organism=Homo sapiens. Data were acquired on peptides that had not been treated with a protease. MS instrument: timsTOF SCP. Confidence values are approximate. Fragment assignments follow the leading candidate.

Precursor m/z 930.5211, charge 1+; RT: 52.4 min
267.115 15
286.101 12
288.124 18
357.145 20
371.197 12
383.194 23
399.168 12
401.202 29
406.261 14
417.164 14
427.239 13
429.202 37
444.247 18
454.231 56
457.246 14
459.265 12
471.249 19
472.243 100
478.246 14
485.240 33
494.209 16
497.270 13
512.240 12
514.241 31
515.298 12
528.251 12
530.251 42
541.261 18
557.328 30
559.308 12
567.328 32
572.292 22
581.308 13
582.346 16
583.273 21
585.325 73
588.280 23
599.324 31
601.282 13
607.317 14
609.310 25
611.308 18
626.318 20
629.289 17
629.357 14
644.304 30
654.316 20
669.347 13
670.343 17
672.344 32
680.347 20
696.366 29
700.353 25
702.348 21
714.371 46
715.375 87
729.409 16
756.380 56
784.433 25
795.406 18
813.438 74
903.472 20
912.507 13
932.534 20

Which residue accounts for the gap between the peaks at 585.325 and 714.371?
Taking the difference yields 129.046, in agreement with glutamate (E), residue mass 129.043.

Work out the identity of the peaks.
internal-TGE	288.124
internal-LTGE	401.202
internal-GELE	429.202
a5	444.247
b5-H2O	454.231
internal-ELEV	471.249
b5	472.243
a6	557.328
b6	585.325
b7-H2O	696.366
b7	714.371
b8	813.438
p-H2O	912.507

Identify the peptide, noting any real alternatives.
ALTGELEVV
Reliability: very strong, 98%

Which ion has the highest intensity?
mz=472.243; ion=b5; description=the first 5 residues (ALTGE), charge 1+

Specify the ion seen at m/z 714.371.
mz=714.371; ion=b7; description=the first 7 residues (ALTGELE), charge 1+